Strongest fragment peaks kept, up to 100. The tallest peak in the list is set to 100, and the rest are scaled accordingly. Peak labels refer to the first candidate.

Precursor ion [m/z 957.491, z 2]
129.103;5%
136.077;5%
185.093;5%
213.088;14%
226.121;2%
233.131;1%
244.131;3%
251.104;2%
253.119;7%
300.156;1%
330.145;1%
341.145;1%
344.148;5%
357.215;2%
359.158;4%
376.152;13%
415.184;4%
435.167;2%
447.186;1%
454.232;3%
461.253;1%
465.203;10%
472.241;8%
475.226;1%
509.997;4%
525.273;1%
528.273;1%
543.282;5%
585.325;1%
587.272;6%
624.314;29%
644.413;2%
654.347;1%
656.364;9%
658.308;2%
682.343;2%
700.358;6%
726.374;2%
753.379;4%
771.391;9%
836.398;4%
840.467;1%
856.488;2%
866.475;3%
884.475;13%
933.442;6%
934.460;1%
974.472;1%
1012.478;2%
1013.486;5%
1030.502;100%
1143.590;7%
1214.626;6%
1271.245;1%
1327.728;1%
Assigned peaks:
- 461.253: y5
- 624.314: y6
- 836.398: y8
- 933.442: y9
- 1030.502: y10
- 1143.590: y11
- 1214.626: y12
- 1327.728: y13
- 357.215: b3
- 472.241: b4
- 587.272: b5
- 700.358: b6
- 771.391: b7
- 884.475: b8
- 1012.478: y10-H2O
- 1013.486: y10-NH3
- 454.232: b4-H2O
- 682.343: b6-H2O
- 753.379: b7-H2O
- 866.475: b8-H2O
- 856.488: a8
- 185.093: int(PD-CO)
- 213.088: int(PD)
- 244.131: int(DK)
- 300.156: int(DLA)
- 344.148: int(DDL)
- 359.158: int(DKD)
- 376.152: int(PDY)
- 415.184: int(DDLA)
- 136.077: immonium Y
Proposed peptide: LDKDDLAIPPPDYGAASR (prob. 0.99)
Modified residues: none; Calculated monoisotopic mass: 1912.9531 Da; Intensity explained: 80%; Backbone bonds with an ion: 10 of 17; From protein: BAR/IMD domain-containing adapter protein 2 (BAIAP2, Q9UQB8); Species: Homo sapiens; Observed mass: 1912.967 Da

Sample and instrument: Taxon: Homo sapiens. The spectra were recorded with HCD fragmentation.